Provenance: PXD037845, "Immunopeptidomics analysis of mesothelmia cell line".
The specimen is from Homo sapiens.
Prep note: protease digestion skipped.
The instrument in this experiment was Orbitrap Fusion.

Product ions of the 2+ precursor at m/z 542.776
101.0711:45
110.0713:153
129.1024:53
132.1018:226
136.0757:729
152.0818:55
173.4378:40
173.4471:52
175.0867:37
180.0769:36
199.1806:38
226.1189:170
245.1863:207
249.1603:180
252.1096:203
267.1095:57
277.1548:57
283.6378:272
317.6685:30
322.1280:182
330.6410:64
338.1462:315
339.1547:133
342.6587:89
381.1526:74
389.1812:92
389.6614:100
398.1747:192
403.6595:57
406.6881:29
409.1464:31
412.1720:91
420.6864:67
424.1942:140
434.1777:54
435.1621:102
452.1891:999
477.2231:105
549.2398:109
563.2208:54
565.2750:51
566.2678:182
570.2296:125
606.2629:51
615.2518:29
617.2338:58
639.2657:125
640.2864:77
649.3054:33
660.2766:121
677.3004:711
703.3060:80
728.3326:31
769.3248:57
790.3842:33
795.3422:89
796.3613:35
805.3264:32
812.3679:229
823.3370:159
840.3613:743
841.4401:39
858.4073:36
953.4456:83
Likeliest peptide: AEHNPQYLI 0.99
Mods: none
Calculated monoisotopic mass: 1083.5349 Da
Share of listed intensity explained: 72%
Bond coverage: 6 of 8
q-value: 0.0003
Protein: Adenylate kinase 9 (AK9, Q5TCS8)
Location: 257-265
Taxon: Homo sapiens
Order not shown by the fragments: A1-H3
Labelled peaks: y1+ +I = 132.1018 | y2+ +L = 245.1863 | b3+ +AEH = 338.1462 | b4+ +N = 452.1891 | b5+ +P = 549.2398 | b6+ +Q = 677.3004 | b6++ = 339.1547 | b7+ +Y = 840.3613 | b7++ = 420.6864 | b8+ +L = 953.4456 | b8++ = 477.2231 | b4-H2O+ = 434.1777 | b4-NH3+ = 435.1621 | b6-NH3+ = 660.2766 | b6-NH3++ = 330.6410 | b7-NH3+ = 823.3370 | b7-NH3++ = 412.1720 | a4+ = 424.1942 | a6+ = 649.3054 | a7+ = 812.3679 | internal PQ = 226.1189 | internal YL-CO = 249.1603 | internal HN = 252.1096 | internal EH = 267.1095 | internal YL = 277.1548 | internal EHN = 381.1526 | internal PQY = 389.1812 | imm Q = 101.0711 | imm H = 110.0713 | imm Y = 136.0757